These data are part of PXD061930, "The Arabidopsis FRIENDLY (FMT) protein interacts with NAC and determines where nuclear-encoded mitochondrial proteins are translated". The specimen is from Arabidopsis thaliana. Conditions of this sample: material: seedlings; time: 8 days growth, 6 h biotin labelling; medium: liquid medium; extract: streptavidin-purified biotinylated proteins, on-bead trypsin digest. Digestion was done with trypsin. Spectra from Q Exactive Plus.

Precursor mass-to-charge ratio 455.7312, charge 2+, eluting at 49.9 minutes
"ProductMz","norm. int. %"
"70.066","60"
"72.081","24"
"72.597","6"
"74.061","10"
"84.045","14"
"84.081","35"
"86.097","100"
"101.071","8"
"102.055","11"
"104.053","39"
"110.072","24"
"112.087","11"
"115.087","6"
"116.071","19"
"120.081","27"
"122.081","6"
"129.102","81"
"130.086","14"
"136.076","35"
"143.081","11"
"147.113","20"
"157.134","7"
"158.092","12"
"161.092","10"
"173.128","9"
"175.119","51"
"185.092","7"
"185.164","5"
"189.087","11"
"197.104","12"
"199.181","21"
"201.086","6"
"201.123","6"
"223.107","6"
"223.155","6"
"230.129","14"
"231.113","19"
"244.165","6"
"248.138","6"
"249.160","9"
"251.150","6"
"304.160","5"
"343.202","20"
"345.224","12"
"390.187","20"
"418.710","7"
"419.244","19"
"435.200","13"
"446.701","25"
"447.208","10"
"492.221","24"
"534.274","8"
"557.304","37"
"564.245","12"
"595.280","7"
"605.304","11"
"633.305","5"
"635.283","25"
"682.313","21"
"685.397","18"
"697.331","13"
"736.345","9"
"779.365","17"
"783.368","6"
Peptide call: GRYDIMR (prob. 98%)
Modified residues: none
Calculated mass: 909.4491 Da
Precursor error: -1.3 ppm
Cleavages seen: 5 of 6
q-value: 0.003
Measured neutral mass: 909.448 Da
Stretches of unproven order: G1-R2
Annotation: 86.097 immonium L/I, 175.119 y1, 104.053 immonium M, 136.076 immonium Y, 492.221 b4, 419.244 y3, 435.200 internal-RYD, 697.331 y5, 197.104 b2-NH3, 158.092 y1-NH3, 112.087 immonium R-NH3, 605.304 b5, 736.345 b6, 534.274 y4, 418.710 y6-NH3++